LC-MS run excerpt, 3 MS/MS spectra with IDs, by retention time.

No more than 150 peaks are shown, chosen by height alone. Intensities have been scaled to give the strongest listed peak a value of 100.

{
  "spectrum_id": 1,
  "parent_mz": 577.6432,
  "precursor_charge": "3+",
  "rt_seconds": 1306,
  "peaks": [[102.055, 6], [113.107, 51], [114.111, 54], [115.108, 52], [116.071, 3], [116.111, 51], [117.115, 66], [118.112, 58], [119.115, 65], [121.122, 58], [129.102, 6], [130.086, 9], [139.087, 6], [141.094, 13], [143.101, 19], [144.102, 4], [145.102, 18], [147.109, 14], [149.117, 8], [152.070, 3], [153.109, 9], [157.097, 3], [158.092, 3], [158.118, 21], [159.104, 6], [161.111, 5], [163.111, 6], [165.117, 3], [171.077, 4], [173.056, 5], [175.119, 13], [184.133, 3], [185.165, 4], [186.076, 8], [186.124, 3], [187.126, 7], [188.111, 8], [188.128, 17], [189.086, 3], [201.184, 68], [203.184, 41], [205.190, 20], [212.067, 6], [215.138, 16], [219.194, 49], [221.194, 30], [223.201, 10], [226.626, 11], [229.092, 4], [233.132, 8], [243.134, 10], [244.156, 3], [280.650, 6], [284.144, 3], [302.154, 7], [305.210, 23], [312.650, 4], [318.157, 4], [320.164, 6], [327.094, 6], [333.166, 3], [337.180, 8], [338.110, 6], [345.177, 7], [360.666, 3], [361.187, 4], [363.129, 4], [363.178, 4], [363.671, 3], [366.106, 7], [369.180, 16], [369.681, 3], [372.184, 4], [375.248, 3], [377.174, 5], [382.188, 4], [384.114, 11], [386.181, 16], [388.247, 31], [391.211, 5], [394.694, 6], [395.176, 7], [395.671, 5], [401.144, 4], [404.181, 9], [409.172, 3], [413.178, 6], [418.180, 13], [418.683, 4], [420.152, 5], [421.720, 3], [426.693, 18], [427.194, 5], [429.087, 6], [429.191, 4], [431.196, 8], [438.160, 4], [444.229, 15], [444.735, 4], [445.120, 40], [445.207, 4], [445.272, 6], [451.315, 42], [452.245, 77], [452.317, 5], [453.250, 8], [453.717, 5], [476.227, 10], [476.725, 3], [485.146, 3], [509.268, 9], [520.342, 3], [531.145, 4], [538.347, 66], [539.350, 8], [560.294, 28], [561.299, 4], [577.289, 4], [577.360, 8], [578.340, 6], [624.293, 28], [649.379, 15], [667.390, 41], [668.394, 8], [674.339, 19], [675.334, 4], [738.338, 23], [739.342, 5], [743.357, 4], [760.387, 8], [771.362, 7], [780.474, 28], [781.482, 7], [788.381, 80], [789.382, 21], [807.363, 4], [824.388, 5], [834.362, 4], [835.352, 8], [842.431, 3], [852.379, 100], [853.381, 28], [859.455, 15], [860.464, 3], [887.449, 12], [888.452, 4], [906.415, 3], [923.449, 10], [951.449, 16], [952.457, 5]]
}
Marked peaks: 102.055 = Imm-E, 113.107 = tag reporter, 114.111 = tag reporter, 115.108 = tag reporter, 116.111 = tag reporter, 117.115 = tag reporter, 118.112 = tag reporter, 119.115 = tag reporter, 121.122 = tag reporter, 305.210 = tag ion, 401.144 = int(GDNN), 445.272 = b_2-CH4SO, 451.315 = y_1, 452.245 = b_1, 452.317 = y_1 13C, 453.250 = b_1 13C, 509.268 = b_2, 520.342 = y_2-H2O, 538.347 = y_2, 539.350 = y_2 13C, 560.294 = b_3-CH4SO, 561.299 = b_3-CH4SO 13C, 624.293 = b_3, 649.379 = y_3-H2O, 667.390 = y_3, 668.394 = y_3 13C, 674.339 = b_4-CH4SO, 675.334 = b_4-CH4SO 13C, 738.338 = b_4, 739.342 = b_4 13C, 780.474 = y_4, 781.482 = y_4 13C, 788.381 = b_5-CH4SO, 789.382 = b_5-CH4SO 13C, 824.388 = a_5, 834.362 = b_5-H2O, 835.352 = b_5-NH3, 852.379 = b_5, 853.381 = b_5 13C, 887.449 = b_6-CH4SO, 888.452 = b_6-CH4SO 13C, 923.449 = a_6, 951.449 = b_6, 952.457 = b_6 13C
Interpretation: (+304.21)-M(+15.99)GDNNVIESK(+304.21) (99%)

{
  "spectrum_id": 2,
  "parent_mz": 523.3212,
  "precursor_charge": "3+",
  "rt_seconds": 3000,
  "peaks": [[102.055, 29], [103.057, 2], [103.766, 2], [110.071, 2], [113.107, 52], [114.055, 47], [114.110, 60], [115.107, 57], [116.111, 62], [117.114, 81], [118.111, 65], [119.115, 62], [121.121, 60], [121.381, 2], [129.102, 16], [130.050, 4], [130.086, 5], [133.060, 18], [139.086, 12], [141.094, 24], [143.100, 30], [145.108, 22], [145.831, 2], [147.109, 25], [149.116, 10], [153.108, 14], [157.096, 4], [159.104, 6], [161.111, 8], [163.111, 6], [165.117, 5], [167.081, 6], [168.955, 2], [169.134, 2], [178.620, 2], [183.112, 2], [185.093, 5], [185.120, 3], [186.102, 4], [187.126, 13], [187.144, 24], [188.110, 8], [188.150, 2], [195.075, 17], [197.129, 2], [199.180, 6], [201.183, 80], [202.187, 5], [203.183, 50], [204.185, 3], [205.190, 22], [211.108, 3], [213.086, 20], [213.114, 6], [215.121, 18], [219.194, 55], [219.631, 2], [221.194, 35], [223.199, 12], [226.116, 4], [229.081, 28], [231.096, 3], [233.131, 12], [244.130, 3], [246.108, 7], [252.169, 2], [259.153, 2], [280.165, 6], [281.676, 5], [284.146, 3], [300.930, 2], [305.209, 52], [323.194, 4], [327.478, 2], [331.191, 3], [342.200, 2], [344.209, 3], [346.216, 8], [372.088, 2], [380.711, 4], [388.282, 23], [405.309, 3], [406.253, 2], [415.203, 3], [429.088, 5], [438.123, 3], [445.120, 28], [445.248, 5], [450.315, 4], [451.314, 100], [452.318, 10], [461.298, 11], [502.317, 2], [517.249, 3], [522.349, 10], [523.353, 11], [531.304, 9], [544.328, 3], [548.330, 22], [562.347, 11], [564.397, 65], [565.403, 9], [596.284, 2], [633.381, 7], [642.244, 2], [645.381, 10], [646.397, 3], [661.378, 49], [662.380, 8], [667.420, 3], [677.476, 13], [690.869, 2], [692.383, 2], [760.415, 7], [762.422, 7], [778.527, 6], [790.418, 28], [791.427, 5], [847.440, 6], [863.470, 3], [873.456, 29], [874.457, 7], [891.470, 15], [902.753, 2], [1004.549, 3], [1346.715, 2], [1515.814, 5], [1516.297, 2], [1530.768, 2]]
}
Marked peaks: 102.055 = Imm-E, 103.057 = Imm-E 13C, 113.107 = tag reporter, 114.110 = tag reporter, 115.107 = tag reporter, 116.111 = tag reporter, 117.114 = tag reporter, 118.111 = tag reporter, 119.115 = tag reporter, 121.121 = tag reporter, 229.081 = b_2, 305.209 = tag ion, 331.191 = b_3++, 451.314 = y_1, 452.318 = y_1 13C, 564.397 = y_2, 565.403 = y_2 13C, 633.381 = a_3, 661.378 = b_3, 662.380 = b_3 13C, 677.476 = y_3, 762.422 = a_4, 778.527 = y_4, 790.418 = b_4, 791.427 = b_4 13C, 863.470 = a_5, 873.456 = b_5-H2O, 874.457 = b_5-H2O 13C, 891.470 = b_5, 1004.549 = b_6
Interpretation: (+42.01)-ADK(+304.21)ETLLK(+304.21) (99%)

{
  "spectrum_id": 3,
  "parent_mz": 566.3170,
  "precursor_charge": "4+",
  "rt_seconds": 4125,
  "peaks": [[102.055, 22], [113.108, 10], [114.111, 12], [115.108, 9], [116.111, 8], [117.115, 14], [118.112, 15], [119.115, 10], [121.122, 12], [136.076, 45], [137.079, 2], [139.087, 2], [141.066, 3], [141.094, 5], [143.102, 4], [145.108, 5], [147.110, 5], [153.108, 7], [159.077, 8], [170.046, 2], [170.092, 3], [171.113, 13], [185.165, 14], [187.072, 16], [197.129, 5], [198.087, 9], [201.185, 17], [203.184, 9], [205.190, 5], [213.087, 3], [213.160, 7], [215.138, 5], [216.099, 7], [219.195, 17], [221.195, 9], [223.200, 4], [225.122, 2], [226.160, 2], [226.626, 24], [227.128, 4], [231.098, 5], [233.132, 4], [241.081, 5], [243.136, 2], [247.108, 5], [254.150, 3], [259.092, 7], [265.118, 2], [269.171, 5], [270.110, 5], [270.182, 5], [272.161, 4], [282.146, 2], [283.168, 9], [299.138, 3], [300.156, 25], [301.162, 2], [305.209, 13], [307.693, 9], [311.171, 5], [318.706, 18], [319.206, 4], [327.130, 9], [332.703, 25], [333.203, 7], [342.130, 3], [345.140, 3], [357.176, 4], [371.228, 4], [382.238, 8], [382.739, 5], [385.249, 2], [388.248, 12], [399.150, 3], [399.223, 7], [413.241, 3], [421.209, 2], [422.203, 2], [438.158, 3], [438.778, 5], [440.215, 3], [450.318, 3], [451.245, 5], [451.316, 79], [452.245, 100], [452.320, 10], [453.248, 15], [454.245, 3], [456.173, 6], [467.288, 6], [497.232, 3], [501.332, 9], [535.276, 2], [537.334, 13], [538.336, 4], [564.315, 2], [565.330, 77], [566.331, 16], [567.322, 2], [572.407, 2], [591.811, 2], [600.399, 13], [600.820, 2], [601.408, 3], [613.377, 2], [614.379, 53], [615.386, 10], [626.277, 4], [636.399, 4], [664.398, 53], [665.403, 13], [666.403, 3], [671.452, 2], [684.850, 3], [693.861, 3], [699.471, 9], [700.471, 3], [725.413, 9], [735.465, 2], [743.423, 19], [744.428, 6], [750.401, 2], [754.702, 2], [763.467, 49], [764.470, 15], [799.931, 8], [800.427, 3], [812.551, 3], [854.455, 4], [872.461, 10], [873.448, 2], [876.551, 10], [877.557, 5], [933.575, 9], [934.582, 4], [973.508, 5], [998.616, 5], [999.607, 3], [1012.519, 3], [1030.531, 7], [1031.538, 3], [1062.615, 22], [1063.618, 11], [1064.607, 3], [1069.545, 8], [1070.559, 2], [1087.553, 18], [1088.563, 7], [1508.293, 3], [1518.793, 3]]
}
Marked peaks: 102.055 = Imm-E, 113.108 = tag reporter, 114.111 = tag reporter, 115.108 = tag reporter, 116.111 = tag reporter, 117.115 = tag reporter, 118.112 = tag reporter, 119.115 = tag reporter, 121.122 = tag reporter, 136.076 = Imm-Y, 137.079 = Imm-Y 13C, 141.066 = int(GT-H2O), 159.077 = int(GT), 171.113 = int(LG), 185.165 = int(IV-CO), 187.072 = int(GE), 198.087 = int(GGT-H2O), 213.087 = int(TE-H2O), 213.160 = int(IV), 215.138 = int(EI-CO), 216.099 = int(GGT), 225.122 = int(EI-H2O), 226.160 = y_1++, 231.098 = int(TE), 241.081 = int(EE-H2O), 243.136 = int(EI), 259.092 = int(EE), 270.182 = int(VLG), 282.146 = int(LGE-H2O), 300.156 = int(LGE), 301.162 = int(LGE) 13C, 305.209 = tag ion, 307.693 = y_2++, 345.140 = int(GGTE), 357.176 = int(GEIG), 399.223 = int(VLGE), 413.241 = int(LGEI), 451.316 = y_1, 452.245 = b_1, 452.320 = y_1 13C, 453.248 = b_1 13C, 454.245 = b_1 13C2, 501.332 = b_2-CH4SO, 535.276 = y_7-H2O++, 537.334 = a_2, 538.336 = a_2 13C, 591.811 = y_8-H2O++, 600.399 = b_3-CH4SO, 600.820 = y_8++, 601.408 = b_3-CH4SO 13C, 614.379 = y_2, 615.386 = y_2 13C, 636.399 = a_3, 664.398 = b_3, 665.403 = b_3 13C, 666.403 = b_3 13C2, 684.850 = y_10-H2O++, 693.861 = y_10++, 699.471 = b_4-CH4SO, 700.471 = b_4-CH4SO 13C, 725.413 = y_3-H2O, 735.465 = a_4, 743.423 = y_3, 744.428 = y_3 13C, 750.401 = y_11++, 763.467 = b_4, 764.470 = b_4 13C, 799.931 = y_12++, 800.427 = y_12++ 13C, 812.551 = b_5-CH4SO, 854.455 = y_4-H2O, 872.461 = y_4, 876.551 = b_5, 877.557 = b_5 13C, 933.575 = b_6, 934.582 = b_6 13C, 973.508 = y_5, 998.616 = b_7-CH4SO, 999.607 = b_7-CH4SO 13C, 1012.519 = y_6-H2O, 1030.531 = y_6, 1031.538 = y_6 13C, 1062.615 = b_7, 1063.618 = b_7 13C, 1064.607 = b_7 13C2, 1069.545 = y_7-H2O, 1070.559 = y_7-H2O 13C, 1087.553 = y_7, 1088.563 = y_7 13C
Interpretation: (+304.21)-M(+15.99)IVVLGEIGGTEEYK(+304.21) (99%)

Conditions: Organism(s): Rattus rattus. The sample: material: INS-1E insulinoma cells; strain: INS-1E. The sample was digested using trypsin. The peptide ions were fragmented by HCD; the mass spectrometer was LTQ Orbitrap Velos.